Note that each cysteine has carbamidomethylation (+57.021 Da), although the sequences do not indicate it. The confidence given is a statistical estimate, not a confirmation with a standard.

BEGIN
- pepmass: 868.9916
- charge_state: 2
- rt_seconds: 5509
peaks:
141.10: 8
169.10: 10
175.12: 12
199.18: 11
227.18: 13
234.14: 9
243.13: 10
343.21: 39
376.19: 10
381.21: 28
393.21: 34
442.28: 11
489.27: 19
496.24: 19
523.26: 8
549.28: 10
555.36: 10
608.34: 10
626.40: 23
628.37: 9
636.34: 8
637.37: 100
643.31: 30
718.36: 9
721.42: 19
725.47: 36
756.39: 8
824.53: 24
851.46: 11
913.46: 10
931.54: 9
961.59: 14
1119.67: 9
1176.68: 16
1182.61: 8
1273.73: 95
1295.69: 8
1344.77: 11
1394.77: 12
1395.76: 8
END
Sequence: (pyro)-QLAPAPGGTHVVALVPAR
Estimated confidence: firm, 99%
Precursor mass error: -2.7 ppm
Explained intensity: 71%
Bonds covered: 13 of 17
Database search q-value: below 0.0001
From protein: WD repeat-containing protein 81 (WDR81, Q562E7)
Position in protein: 44-61
Measured neutral mass: 1735.969 Da
Ion assignments:
m/z 637.37: y_13++
m/z 1273.73: y_13
m/z 343.21: y_3
m/z 725.47: y_7
m/z 393.21: b_4
m/z 824.53: y_8
m/z 626.40: y_6
m/z 721.42: y_15++
m/z 1176.68: y_12
m/z 961.59: y_9
m/z 1394.77: b_15
m/z 175.12: y_1
m/z 442.28: y_4
m/z 1344.77: y_14
m/z 169.10: int AP
m/z 555.36: y_5
m/z 913.46: b_10
m/z 549.28: int PGGTHV
m/z 376.19: b_4-NH3
m/z 628.37: y_13-H2O++
m/z 1119.67: y_11
m/z 141.10: int AP-CO
m/z 1182.61: b_13

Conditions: The sample was obtained from Homo sapiens. Sample details: material: retinal pigment epithelium, organelle-enriched fraction; clinical group: no AMD (Minnesota Grading System stage 1). Digestion enzyme: trypsin. Run on Orbitrap Fusion Lumos.